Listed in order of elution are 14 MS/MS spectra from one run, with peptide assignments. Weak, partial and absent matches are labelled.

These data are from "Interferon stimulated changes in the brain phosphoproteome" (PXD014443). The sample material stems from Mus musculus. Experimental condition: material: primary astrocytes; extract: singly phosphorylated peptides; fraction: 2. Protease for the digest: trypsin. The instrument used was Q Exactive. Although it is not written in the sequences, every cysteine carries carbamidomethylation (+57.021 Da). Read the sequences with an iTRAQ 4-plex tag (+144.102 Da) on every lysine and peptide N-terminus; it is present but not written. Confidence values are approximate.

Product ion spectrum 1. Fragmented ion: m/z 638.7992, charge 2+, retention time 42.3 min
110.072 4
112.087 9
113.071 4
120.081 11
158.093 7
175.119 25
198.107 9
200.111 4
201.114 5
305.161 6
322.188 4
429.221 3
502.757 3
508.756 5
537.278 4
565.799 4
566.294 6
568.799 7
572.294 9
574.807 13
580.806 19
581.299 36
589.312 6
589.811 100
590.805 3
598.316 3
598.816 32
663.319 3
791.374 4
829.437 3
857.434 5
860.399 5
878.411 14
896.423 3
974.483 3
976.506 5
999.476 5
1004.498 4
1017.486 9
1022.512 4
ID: RSQGS[+79.9663]SQFR
Certainty: 90%
Backbone bonds with an ion: 3 of 8
Ion assignments:
175.12	y1
322.19	y2
537.28	y4
158.09	y1-NH3
305.16	y2-NH3
663.32	y6-H3PO4
791.37	y7-H3PO4
878.41	y8-H3PO4
857.43	b7-H3PO4
429.22	b7-H3PO4 2+
1004.50	b8-H3PO4
502.76	b8-H3PO4 2+
589.81	precursor-H3PO4 2+
112.09	imm R-NH3
120.08	imm F

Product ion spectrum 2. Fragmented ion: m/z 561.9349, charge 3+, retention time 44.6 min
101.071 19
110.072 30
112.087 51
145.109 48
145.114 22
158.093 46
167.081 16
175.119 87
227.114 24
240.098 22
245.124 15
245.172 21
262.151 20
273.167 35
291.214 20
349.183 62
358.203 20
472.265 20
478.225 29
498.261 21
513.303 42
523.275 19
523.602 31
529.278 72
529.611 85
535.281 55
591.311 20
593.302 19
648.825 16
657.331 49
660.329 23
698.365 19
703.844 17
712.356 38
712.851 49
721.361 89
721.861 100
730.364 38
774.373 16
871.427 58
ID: QQASRPNS[+79.9663]LESSR
Certainty: 99%
Backbone bonds with an ion: 8 of 12 | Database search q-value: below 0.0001
Ion assignments:
175.12	y1
262.15	y2
349.18	y3
478.23	y4
591.31	y5
273.17	b1
472.27	b3
358.20	b5 2+
158.09	y1-NH3
245.12	y2-NH3
660.33	y6-H3PO4
774.37	y7-H3PO4
871.43	y8-H3PO4
593.30	y11-H3PO4 2+
657.33	y12-H3PO4 2+
698.37	b5-NH3
498.26	b8-H3PO4 2+
245.17	a1
529.28	precursor-H3PO4 3+
101.07	imm Q
112.09	imm R-NH3
145.11	whole tag
529.61	precursor-H3PO4 3+ isotope

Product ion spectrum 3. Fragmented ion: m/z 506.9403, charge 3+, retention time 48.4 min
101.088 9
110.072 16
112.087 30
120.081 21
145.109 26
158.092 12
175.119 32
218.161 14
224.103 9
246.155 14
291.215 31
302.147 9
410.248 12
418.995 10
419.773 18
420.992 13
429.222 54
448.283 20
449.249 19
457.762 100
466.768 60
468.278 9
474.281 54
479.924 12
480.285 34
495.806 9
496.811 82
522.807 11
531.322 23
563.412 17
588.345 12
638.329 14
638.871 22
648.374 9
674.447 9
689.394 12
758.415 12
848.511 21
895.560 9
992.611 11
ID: TNS[+79.9663]PGFQKK
Certainty: 99%
Backbone bonds with an ion: 6 of 8 | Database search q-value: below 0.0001
Ion assignments:
291.22	y1
563.41	y2
419.77	y4 2+
895.56	y5
448.28	y5 2+
992.61	y6
496.81	y6 2+
246.16	b1
674.45	y3-NH3
531.32	y7-H3PO4 2+
588.35	y8-H3PO4 2+
429.22	b3-H3PO4
218.16	a1
474.28	precursor-H3PO4 3+
302.15	internal PGF
120.08	imm F
145.11	whole tag

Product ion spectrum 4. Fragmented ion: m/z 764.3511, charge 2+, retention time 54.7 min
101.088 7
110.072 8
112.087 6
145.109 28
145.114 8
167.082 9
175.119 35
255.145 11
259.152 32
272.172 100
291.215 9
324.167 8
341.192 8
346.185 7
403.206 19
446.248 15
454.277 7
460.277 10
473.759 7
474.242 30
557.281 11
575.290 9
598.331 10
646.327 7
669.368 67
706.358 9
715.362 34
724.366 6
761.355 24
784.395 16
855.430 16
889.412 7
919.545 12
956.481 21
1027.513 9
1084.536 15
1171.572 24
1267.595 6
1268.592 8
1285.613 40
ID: NSGATADAGSIS[+79.9663]PR
Certainty: 99%
Backbone bonds with an ion: 10 of 13
Ion assignments:
175.12	y1
272.17	y2
259.15	b1
346.19	b2
403.21	b3
474.24	b4
575.29	b5
646.33	b6
761.36	b7
889.41	b9
255.15	y2-NH3
341.19	y3-H3PO4
454.28	y4-H3PO4
598.33	y6-H3PO4
669.37	y7-H3PO4
784.40	y8-H3PO4
855.43	y9-H3PO4
956.48	y10-H3PO4
1027.51	y11-H3PO4
1084.54	y12-H3PO4
1171.57	y13-H3PO4
557.28	b5-H2O
446.25	a4
715.36	precursor-H3PO4 2+
112.09	imm R-NH3
145.11	whole tag

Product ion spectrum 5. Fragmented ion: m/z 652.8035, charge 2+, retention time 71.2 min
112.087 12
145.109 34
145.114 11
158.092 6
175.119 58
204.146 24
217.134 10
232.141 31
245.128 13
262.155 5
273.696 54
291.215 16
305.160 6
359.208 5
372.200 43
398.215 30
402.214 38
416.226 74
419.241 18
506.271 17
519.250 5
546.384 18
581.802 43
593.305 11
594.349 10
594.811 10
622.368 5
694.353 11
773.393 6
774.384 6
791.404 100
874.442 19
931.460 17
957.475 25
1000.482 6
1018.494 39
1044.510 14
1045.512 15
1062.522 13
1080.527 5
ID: STT[+79.9663]PTSSPFR
Certainty: 99%
Backbone bonds with an ion: 7 of 9
Ion assignments:
175.12	y1
419.24	y3
506.27	y4
593.31	y5
694.35	y6
791.40	y7
232.14	b1
158.09	y1-NH3
305.16	y2-NH3
402.21	y3-NH3
773.39	y7-H2O
774.38	y7-NH3
874.44	y8-H3PO4
416.23	b3-H3PO4
204.15	a1
217.13	internal PF-CO
245.13	internal PF
112.09	imm R-NH3
145.11	whole tag

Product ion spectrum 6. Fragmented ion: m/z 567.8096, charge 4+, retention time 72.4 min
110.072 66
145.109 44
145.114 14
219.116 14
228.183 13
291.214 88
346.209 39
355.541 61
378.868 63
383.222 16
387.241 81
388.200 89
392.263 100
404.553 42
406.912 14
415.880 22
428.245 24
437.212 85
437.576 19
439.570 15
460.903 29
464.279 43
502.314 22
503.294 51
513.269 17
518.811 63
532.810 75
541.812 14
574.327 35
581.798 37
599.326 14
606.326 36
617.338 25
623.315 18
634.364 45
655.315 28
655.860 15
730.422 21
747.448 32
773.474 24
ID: ISSKS[+79.9663]PGHM[+15.9949]VILNQTK
Certainty: 70%
Competing matches: IS[+79.9663]SKSPGHM[+15.9949]VILNQTK (prob. 15%); ISS[+79.9663]KSPGHM[+15.9949]VILNQTK (prob. 10%)
Localization is not certain.
Ion assignments for the leading candidate:
291.21	y1
392.26	y2
634.36	y4
747.45	y5
513.27	b7 2+
581.80	b8 2+
388.20	b8 3+
655.32	b9 2+
437.21	b9 3+
502.31	y3-H2O
503.29	y3-NH3
617.34	y4-NH3
730.42	y5-NH3
773.47	b5-H3PO4
387.24	b5-H3PO4 2+
464.28	b7-H3PO4 2+
532.81	b8-H3PO4 2+
606.33	b9-H3PO4 2+
655.86	b10-H3PO4 2+
110.07	imm H
145.11	whole tag

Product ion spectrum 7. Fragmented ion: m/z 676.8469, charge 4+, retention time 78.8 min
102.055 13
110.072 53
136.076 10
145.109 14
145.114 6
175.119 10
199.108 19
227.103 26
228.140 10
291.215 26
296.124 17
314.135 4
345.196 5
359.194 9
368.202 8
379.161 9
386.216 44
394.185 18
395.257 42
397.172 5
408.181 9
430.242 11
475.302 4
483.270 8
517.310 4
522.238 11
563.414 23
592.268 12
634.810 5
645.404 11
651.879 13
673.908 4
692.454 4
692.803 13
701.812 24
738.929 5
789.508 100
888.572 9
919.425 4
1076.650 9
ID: ATS[+79.9663]PPHLDGTSNPESTVPEKK
Certainty: 85%
Competing matches: AT[+79.9663]SPPHLDGTSNPESTVPEKK (prob. 10%)
Localization is not certain.
Backbone bonds with an ion: 9 of 20
Ion assignments for the leading candidate:
291.22	y1
563.41	y2
692.45	y3
789.51	y4
395.26	y4 2+
888.57	y5
1076.65	y7
651.88	y9 2+
408.18	b6 2+
522.24	b8 2+
701.81	b12 2+
386.22	b3-H3PO4
483.27	b4-H3PO4
359.19	b6-H3PO4 2+
592.27	b10-H2O 2+
692.80	b12-H2O 2+
199.11	internal PE-CO
227.10	internal PE
296.12	internal PES-H2O
314.14	internal PES
102.06	imm E
110.07	imm H
145.11	whole tag

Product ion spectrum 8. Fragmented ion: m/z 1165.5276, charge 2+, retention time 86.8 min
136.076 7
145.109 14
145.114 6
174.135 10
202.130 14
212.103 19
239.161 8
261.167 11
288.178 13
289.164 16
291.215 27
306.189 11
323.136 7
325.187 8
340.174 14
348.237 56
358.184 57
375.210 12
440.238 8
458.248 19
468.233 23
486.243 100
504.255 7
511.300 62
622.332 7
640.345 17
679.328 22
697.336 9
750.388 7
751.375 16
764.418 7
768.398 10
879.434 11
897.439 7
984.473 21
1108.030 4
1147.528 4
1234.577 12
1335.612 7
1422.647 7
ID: GSS[+79.9663]QPNLSTSYSEQEYGK
Certainty: 98%
Backbone bonds with an ion: 13 of 17
Ion assignments:
291.22	y1
348.24	y2
511.30	y3
640.35	y4
768.40	y5
897.44	y6
984.47	y7
1147.53	y8
1234.58	y9
1335.61	y10
1422.65	y11
202.13	b1
289.16	b2
622.33	y4-H2O
750.39	y5-H2O
751.38	y5-NH3
879.43	y6-H2O
358.18	b3-H3PO4
486.24	b4-H3PO4
697.34	b6-H3PO4
174.14	a1
261.17	a2
212.10	internal PN
325.19	internal PNL
136.08	imm Y
145.11	whole tag

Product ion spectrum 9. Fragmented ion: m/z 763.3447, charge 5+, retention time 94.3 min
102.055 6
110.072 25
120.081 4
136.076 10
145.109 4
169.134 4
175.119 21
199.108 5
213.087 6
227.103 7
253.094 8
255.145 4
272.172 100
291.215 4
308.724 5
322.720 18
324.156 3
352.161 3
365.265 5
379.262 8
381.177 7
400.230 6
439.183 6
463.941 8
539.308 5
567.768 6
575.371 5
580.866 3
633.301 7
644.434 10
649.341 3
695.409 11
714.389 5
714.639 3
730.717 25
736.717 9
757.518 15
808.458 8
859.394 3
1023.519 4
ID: KVQIPVSHPDPEPVSDNEDDSY[+79.9663]DEEVHDPR
Certainty: 45%
Competing matches: KVQIPVSHPDPEPVS[+79.9663]DNEDDSYDEEVHDPR (prob. 5%); KVQIPVSHPDPEPVSDNEDDS[+79.9663]YDEEVHDPR (prob. 5%); something else (prob. 45%)
Localization is not certain.
Ion assignments for the leading candidate:
175.12	y1
272.17	y2
644.43	b3
322.72	b3 2+
757.52	b4
379.26	b4 2+
695.41	b10 2+
463.94	b10 3+
808.46	b12 2+
539.31	b12 3+
255.15	y2-NH3
199.11	internal PE-CO
213.09	internal PD
227.10	internal PE
253.09	internal HD
324.16	internal PEP
352.16	internal VHD
439.18	internal PDPE
633.30	internal PVSHPD
102.06	imm E
110.07	imm H
136.08	imm Y
145.11	whole tag

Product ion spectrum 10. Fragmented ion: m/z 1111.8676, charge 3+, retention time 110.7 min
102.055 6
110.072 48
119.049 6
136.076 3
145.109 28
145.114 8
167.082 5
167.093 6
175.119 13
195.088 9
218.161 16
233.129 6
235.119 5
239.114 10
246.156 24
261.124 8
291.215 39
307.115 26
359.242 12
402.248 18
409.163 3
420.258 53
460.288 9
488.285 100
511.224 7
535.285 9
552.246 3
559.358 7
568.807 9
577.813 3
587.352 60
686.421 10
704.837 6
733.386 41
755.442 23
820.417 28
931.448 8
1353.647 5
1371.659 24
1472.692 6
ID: TLEVVS[+79.9663]PSQSVTGSAGHTPYYQSPTDEK
Certainty: 85%
Competing matches: something else (prob. 15%)
Backbone bonds with an ion: 12 of 27
Ion assignments:
291.22	y1
420.26	y2
535.29	y3
733.39	y5
820.42	y6
1371.66	y10
1472.69	y11
246.16	b1
359.24	b2
488.29	b3
587.35	b4
686.42	b5
931.45	b17 2+
402.25	y2-H2O
1353.65	y10-H2O
755.44	b6-H3PO4
218.16	a1
460.29	a3
559.36	a4
167.09	internal GH-CO
195.09	internal GH
233.13	internal PY-CO
239.11	internal HT
261.12	internal PY
552.25	internal PYYQ
102.06	imm E
110.07	imm H
136.08	imm Y
145.11	whole tag

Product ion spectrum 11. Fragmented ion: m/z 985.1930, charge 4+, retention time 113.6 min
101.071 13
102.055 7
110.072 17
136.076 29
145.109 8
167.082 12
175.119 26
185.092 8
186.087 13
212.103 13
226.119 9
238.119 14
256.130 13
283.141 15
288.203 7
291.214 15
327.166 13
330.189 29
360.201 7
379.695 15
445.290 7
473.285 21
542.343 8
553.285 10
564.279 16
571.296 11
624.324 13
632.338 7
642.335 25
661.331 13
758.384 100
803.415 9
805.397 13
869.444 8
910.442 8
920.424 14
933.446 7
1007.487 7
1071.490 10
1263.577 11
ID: GQPGSAYDGTGQPSAAYLSM[+15.9949]SQGAVANANST[+79.9663]PPPYER
Certainty: 25%
Competing matches: GQPGSAYDGTGQPSAAYLSM[+15.9949]SQGAVANANS[+79.9663]TPPPYER (prob. 25%); GQPGSAYDGTGQPSAAYLSM[+15.9949]S[+79.9663]QGAVANANSTPPPYER (prob. 15%); GQPGSAYDGTGQPSAAYLS[+79.9663]M[+15.9949]SQGAVANANSTPPPYER (prob. 15%); something else (prob. 20%)
Localization is not certain.
Ion assignments for the leading candidate:
175.12	y1
564.28	y4
661.33	y5
758.38	y6
379.70	y6 2+
330.19	b2
571.30	b5
642.34	b6
805.40	b7
920.42	b8
1263.58	b12
553.29	b5-H2O
624.32	b6-H2O
167.08	internal PS-H2O
185.09	internal PS
186.09	internal GQ
226.12	internal QP
238.12	internal PSA-H2O
256.13	internal PSA
283.14	internal QPG
327.17	internal PSAA
101.07	imm Q
102.06	imm E
136.08	imm Y
145.11	whole tag

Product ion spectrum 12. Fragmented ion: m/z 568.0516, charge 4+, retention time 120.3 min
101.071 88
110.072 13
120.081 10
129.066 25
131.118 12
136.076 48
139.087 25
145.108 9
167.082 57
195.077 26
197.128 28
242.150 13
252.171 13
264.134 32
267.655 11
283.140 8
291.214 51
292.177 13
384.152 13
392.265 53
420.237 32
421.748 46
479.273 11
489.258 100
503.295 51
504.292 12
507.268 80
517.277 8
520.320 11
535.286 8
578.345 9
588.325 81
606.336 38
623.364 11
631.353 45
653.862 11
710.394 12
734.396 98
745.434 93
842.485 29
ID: FQSVQIQATLS[+79.9663]PPQQTK
Certainty: 70%
Competing matches: FQSVQIQAT[+79.9663]LSPPQQTK (prob. 25%)
Localization is not certain.
Ion assignments for the leading candidate:
291.21	y1
392.27	y2
520.32	y3
745.43	y5
842.49	y6
421.75	y6 2+
292.18	b1
420.24	b2
507.27	b3
606.34	b4
734.40	b5
503.30	y3-NH3
631.35	y4-NH3
489.26	b3-H2O
588.33	b4-H2O
479.27	a3
578.35	a4
242.15	internal QI
101.07	imm Q
120.08	imm F
145.11	whole tag

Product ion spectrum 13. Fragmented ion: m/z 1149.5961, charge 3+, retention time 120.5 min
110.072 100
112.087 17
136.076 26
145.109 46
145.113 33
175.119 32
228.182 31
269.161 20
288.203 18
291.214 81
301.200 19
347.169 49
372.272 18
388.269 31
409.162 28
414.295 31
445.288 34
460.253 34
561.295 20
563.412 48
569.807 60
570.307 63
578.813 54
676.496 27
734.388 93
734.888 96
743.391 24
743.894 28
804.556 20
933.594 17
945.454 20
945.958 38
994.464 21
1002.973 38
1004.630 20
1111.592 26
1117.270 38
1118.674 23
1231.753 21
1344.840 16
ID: LRPSRSAEDLTDGS[+79.9663]YDDILNAEQLKK
Certainty: 60%
Competing matches: LRPSRSAEDLT[+79.9663]DGSYDDILNAEQLKK (prob. 30%); LRPSRS[+79.9663]AEDLTDGSYDDILNAEQLKK (prob. 5%); LRPS[+79.9663]RSAEDLTDGSYDDILNAEQLKK (prob. 5%)
Localization is not certain.
Ion assignments for the leading candidate:
291.21	y1
563.41	y2
676.50	y3
804.56	y4
933.59	y5
1004.63	y6
1118.67	y7
1231.75	y8
1344.84	y9
414.30	b2
578.81	b9 2+
743.39	b12 2+
569.81	b9-H2O 2+
734.39	b12-H2O 2+
945.45	b16-H3PO4 2+
1002.97	b17-H3PO4 2+
112.09	imm R-NH3
136.08	imm Y
145.11	whole tag
570.31	b9-H2O 2+ isotope
734.89	b12-H2O 2+ isotope
743.89	b12 2+ isotope
945.96	b16-H3PO4 2+ isotope

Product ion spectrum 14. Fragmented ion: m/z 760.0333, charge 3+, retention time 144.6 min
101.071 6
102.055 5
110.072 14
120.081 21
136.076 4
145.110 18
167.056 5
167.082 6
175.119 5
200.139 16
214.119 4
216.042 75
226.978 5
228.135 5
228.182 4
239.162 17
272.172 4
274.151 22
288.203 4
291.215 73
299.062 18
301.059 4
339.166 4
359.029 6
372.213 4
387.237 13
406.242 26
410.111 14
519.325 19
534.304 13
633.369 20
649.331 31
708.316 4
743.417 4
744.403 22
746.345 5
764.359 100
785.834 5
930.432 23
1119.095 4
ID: ELFDDPS[+79.9663]YVNIQNLDK
Certainty: 80%
Competing matches: ELFDDPSY[+79.9663]VNIQNLDK (prob. 15%)
Localization is not certain.
Ion assignments for the leading candidate:
291.22	y1
406.24	y2
519.33	y3
633.37	y4
274.15	b1
387.24	b2
534.30	b3
649.33	b4
764.36	b5
743.42	y5-H2O
744.40	y5-NH3
372.21	y5-H2O 2+
746.35	b5-H2O
930.43	b7-H3PO4
200.14	internal NI-CO
214.12	internal VN
228.14	internal NI
101.07	imm Q
102.06	imm E
120.08	imm F
136.08	imm Y
145.11	whole tag